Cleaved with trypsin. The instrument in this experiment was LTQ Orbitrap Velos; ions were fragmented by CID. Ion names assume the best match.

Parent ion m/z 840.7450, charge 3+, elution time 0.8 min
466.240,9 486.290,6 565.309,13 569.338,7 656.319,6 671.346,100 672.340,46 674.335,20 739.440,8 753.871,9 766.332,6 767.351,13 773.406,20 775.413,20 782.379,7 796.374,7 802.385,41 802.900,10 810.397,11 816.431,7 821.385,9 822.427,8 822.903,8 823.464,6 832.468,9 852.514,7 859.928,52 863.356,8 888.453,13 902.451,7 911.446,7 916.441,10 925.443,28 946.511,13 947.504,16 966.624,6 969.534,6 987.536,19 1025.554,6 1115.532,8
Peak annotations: y6 at 671.346 | y7 +M at 802.385 | y14^2 at 767.351 | b7 at 674.335 | b8 +V at 773.406 | b10 +TL at 987.536 | b7-H2O at 656.319 | b10-H2O at 969.534
Proposed peptides: {"TTDVTGVVTLSEGVEMVMPGDNIR": "60%"}